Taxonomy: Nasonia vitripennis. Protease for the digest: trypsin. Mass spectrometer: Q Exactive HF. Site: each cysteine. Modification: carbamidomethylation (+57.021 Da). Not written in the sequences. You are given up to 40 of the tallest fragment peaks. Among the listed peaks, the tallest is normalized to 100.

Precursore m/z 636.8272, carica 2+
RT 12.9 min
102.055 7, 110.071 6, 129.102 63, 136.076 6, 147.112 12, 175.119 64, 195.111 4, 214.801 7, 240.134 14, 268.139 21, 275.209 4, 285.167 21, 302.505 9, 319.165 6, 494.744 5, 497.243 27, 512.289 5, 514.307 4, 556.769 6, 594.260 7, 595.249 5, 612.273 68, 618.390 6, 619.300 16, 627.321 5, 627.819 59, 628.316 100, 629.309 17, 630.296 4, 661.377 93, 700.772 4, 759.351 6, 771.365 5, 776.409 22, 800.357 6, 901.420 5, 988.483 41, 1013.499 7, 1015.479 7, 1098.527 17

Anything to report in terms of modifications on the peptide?
Modifications to report: none.

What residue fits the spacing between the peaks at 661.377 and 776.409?
The match is aspartate (D): gap 115.032, residue mass 115.027.

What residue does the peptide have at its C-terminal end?
It is arginine (R).

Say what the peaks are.
175.12 y1 | 514.31 y4 | 661.38 y5 | 776.41 y6 | 988.48 y8 | 494.74 y8++ | 285.17 b2 | 497.24 b4 | 612.27 b5 | 759.35 b6 | 1098.53 b9 | 268.14 b2-NH3 | 594.26 b5-H2O | 595.25 b5-NH3 | 627.82 prec-H2O++ | 628.32 prec-NH3++

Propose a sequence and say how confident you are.
QRPDDFPNKR
Confidence in the match: confident, 99%

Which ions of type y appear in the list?
y1, y4, y5, y6 and y8.

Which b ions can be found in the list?
b2, b4, b5, b6 and b9.